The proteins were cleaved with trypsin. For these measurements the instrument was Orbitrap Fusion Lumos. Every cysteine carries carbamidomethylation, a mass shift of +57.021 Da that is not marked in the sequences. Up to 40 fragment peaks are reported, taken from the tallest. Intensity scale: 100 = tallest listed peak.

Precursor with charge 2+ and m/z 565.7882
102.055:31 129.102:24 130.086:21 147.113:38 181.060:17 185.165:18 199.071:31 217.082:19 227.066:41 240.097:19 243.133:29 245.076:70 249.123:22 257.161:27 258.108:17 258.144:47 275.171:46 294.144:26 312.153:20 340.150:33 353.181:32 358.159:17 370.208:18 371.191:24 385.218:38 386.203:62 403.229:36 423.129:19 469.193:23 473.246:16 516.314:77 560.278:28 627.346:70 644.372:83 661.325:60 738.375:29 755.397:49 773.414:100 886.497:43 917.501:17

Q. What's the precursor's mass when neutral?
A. Taking the proton mass 1.00728 off the m/z and then multiplying by 2 gives 1129.562 Da.

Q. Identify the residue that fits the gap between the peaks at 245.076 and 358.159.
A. The distance between the peaks is 113.083, which fits the residue mass of leucine or isoleucine (L/I), 113.084.

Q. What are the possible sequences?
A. EDLEQLQQK
Certainty: high

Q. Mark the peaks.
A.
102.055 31 a1
129.102 24 y1-H2O
130.086 21 y1-NH3
147.113 38 y1
181.060 17 ?
185.165 18 ?
199.071 31 ?
217.082 19 a2
227.066 41 b2-H2O
240.097 19 int. EQ-H2O
243.133 29 int. LE
245.076 70 b2
249.123 22 ?
257.161 27 y2-H2O
258.108 17 int. EQ
258.144 47 y2-NH3
275.171 46 y2
294.144 26 ?
312.153 20 ?
340.150 33 b3-H2O
353.181 32 int. LEQ-H2O
358.159 17 b3
370.208 18 int. QLQ
371.191 24 int. LEQ
385.218 38 y3-H2O
386.203 62 y3-NH3
403.229 36 y3
423.129 19 ?
469.193 23 b4-H2O
473.246 16 ?
516.314 77 y4
560.278 28 ?
627.346 70 y5-NH3
644.372 83 y5
661.325 60 ?
738.375 29 ?
755.397 49 y6-H2O
773.414 100 y6
886.497 43 y7
917.501 17 ?